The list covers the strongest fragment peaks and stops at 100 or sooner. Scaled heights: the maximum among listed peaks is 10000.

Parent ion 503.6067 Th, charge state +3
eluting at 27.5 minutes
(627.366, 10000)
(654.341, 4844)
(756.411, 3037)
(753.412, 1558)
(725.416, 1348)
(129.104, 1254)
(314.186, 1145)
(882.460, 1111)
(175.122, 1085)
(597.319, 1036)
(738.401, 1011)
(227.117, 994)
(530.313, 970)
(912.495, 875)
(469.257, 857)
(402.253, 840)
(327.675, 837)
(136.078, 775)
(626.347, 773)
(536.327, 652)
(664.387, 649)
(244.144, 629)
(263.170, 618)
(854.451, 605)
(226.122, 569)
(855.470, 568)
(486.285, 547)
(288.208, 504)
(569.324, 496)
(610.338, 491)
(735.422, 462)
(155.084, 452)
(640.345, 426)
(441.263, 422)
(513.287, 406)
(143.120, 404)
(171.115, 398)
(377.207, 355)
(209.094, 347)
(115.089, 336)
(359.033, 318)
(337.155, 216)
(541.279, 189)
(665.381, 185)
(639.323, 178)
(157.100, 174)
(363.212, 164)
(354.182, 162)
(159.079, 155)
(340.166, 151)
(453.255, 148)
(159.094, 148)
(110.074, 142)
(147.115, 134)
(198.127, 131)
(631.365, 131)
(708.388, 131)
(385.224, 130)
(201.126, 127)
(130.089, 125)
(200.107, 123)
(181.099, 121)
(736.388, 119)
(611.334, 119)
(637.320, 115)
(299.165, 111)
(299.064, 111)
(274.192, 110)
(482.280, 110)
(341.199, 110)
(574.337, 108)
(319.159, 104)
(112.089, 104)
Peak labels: y(1) = 175.122 | y(2) = 288.208 | y(3) = 402.253 | y(4) = 530.313 | y(5) = 627.366 | y(5)++ = 314.186 | y(6) = 756.411 | y(8) = 912.495 | b(2) = 244.144 | b(3) = 341.199 | b(5) = 469.257 | b(6) = 597.319 | b(6)++ = 299.165 | b(7) = 654.341 | b(7)++ = 327.675 | b(8) = 753.412 | b(8)++ = 377.207 | b(9) = 882.460 | y(3)-NH3 = 385.224 | y(4)-NH3 = 513.287 | y(5)-NH3 = 610.338 | y(6)-H2O = 738.401 | b(2)-NH3 = 227.117 | b(7)-NH3 = 637.320 | b(7)-NH3++ = 319.159 | b(8)-NH3 = 736.388 | a(5) = 441.263 | a(6) = 569.324 | a(7) = 626.347 | a(8) = 725.416 | int(GV-CO) = 129.104 | int(PG) = 155.084 | int(GV) = 157.100 | int(PQ-CO) = 198.127 | int(AQ) = 200.107 | int(PQ) = 226.122 | int(PQN) = 340.166 | int(PGAQ) = 354.182 | int(PQNL) = 453.255 | R-NH3 immonium = 112.089
Proposed peptide: SRPGAQGVEPQNLR, probability 0.99
Monoisotopic mass: 1507.7855 Da | Error: +8.4 ppm | Intensity explained: 80% | Protein match: Transcriptional repressor p66-beta (GATAD2B, Q8WXI9) | Protein positions: 227-240 | Observed mass: 1507.798 Da

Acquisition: The sample is from Homo sapiens. Note that fragmentation was by HCD.